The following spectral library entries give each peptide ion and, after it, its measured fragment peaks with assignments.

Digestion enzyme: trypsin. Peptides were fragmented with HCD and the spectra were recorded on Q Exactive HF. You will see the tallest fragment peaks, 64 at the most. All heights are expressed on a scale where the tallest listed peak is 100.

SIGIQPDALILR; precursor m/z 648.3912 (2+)
<pre>
	peak 120.081 I=22
	peak 129.102 I=12
	peak 130.065 I=4
	peak 130.086 I=10
	peak 136.076 I=12
	peak 143.118 I=22 "int IG-CO"
	peak 144.102 I=7
	peak 147.113 I=8
	peak 159.092 I=8
	peak 169.097 I=5
	peak 171.113 I=12 "int IG"
	peak 171.149 I=5
	peak 173.129 I=51 "a2"
	peak 175.119 I=21 "y1"
	peak 183.149 I=5
	peak 185.128 I=4 "int AL"
	peak 186.088 I=3
	peak 187.107 I=3
	peak 187.144 I=4
	peak 188.091 I=4
	peak 199.180 I=4
	peak 201.124 I=29 "b2"
	peak 211.144 I=3
	peak 214.836 I=4
	peak 215.139 I=3
	peak 229.118 I=3
	peak 235.106 I=7
	peak 242.150 I=6 "int IQ"
	peak 244.165 I=3
	peak 246.098 I=3
	peak 258.145 I=43 "b3"
	peak 263.102 I=3
	peak 266.150 I=3
	peak 270.145 I=4
	peak 288.202 I=8 "y2"
	peak 293.112 I=4
	peak 299.171 I=11 "int GIQ"
	peak 318.118 I=3
	peak 323.208 I=3
	peak 331.196 I=3
	peak 343.235 I=15 "a4"
	peak 368.192 I=3
	peak 370.207 I=6
	peak 371.230 I=7 "b4"
	peak 386.203 I=3
	peak 395.155 I=3
	peak 397.207 I=4 "int PDAL"
	peak 401.285 I=6 "y3"
	peak 454.272 I=12 "y8-H2O(2+)"
	peak 499.319 I=4
	peak 508.242 I=3
	peak 514.372 I=4 "y4"
	peak 566.368 I=5
	peak 585.409 I=26 "y5"
	peak 700.437 I=5 "y6"
	peak 741.471 I=3
	peak 797.489 I=100 "y7"
	peak 818.401 I=3
	peak 875.477 I=8
	peak 907.543 I=5 "y8-H2O"
	peak 908.526 I=15 "y8-NH3"
	peak 919.452 I=3
	peak 925.547 I=40 "y8"
	peak 1095.652 I=26 "y10"
</pre>
Probability: 0.99